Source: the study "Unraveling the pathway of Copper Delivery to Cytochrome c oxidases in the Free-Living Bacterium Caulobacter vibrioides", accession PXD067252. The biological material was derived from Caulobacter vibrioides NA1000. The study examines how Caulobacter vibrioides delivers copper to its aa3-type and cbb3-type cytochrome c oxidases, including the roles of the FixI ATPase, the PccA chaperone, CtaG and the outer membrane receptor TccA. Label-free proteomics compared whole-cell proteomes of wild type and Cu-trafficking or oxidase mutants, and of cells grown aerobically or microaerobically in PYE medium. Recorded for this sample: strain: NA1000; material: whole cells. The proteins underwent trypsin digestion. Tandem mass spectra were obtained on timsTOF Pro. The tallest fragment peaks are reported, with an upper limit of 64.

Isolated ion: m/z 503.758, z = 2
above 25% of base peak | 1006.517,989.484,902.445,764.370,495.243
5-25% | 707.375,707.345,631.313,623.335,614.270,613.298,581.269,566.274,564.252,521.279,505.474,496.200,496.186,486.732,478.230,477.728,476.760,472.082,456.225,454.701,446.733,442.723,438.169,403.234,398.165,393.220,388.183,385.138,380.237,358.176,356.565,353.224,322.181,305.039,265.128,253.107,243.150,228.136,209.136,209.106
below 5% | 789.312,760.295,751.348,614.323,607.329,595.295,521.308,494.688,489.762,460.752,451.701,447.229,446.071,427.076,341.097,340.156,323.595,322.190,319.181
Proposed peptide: NKGGEQAFR
Match confidence: firm, 99%
Chemical formula: C42H67N15O14
Calculated mass: 1005.4992 Da
Matched intensity: 28%
Source protein: Lysophospholipid acyltransferase (CCNA_00306, A0A0H3C491)
Location: 115-123
Order not fixed by the main ion series: G4-E5, F8-R9
Assignments:
  243.150 b2
  322.190 y2
  340.156 b4-NH3
  393.220 y3
  446.733 y8++
  495.243 parent-NH3++
  521.279 y4
  707.345 y6
  764.370 y7